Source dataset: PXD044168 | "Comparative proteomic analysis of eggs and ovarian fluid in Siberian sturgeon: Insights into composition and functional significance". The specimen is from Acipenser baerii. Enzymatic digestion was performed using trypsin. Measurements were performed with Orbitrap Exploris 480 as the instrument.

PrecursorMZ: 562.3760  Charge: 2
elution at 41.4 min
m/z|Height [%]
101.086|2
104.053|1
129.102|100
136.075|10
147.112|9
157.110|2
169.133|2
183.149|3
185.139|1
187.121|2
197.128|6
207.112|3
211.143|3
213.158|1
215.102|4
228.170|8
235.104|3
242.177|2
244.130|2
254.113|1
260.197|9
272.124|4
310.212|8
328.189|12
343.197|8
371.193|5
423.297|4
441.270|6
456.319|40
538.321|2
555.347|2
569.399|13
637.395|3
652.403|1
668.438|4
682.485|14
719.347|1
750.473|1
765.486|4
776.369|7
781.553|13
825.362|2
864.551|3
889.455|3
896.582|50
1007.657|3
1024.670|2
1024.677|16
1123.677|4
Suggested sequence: VKDVILPVIK (high, 99%)
Precursor neutral mass: 1122.737 Da | Peptide ends: one end was not made by the enzyme
Assignments:
129.102  y1-H2O
147.112  y1
169.133  internal PV-CO
197.128  internal PV
211.143  b2-NH3
213.158  internal VI
215.102  internal DV
228.170  b2
244.130  internal KD
260.197  y2
310.212  internal LPV
343.197  b3
423.297  internal VILP
441.270  internal DVIL
456.319  y4
538.321  b5-NH3
555.347  b5
569.399  y5
668.438  b6
682.485  y6
765.486  b7
781.553  y7
864.551  b8
896.582  y8
1007.657  y9-NH3
1024.677  y9